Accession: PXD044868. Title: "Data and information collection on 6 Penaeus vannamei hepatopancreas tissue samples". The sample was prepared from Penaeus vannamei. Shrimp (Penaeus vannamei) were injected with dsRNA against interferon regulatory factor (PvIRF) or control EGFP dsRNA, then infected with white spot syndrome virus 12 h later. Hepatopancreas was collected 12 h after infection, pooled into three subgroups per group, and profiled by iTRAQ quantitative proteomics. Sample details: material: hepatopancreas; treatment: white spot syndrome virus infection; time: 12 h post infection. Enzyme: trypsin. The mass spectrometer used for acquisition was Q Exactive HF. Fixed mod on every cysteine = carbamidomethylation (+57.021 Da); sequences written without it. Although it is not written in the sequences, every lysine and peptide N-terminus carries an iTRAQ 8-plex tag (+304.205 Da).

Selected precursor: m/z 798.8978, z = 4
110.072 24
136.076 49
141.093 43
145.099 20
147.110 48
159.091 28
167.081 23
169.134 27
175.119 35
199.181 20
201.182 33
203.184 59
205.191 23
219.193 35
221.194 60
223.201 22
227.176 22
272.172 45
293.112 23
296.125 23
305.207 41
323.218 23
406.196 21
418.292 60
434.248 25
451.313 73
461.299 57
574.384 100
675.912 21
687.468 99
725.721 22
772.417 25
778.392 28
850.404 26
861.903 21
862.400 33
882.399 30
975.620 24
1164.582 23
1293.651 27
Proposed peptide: GVLLPSEPVNCPDGQYFNEYHTVPR
Confidence: fairly high, 90%
Chemical formula: C136[13C]7H214N37[15N]O43S
Calculated mass: 3191.5653 Da
Mass error: -1.0 ppm
Explained intensity: 34%
Backbone bonds with an ion: 7 of 24
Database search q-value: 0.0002
Protein match: Chitin-binding type-2 domain-containing protein (C7M84_008580, A0A3R7PPG5)
Position in protein: 55-79
Stretches of unproven order: G1-V2, P5-C11, P12-E19, Y20-V23
Identified fragments:
y1: 175.119
y2: 272.172
y6: 772.417
y14 2+: 861.903
b2: 461.299
b3: 574.384
b4: 687.468
immonium H: 110.072
immonium Y: 136.076
y14 2+ isotope: 862.400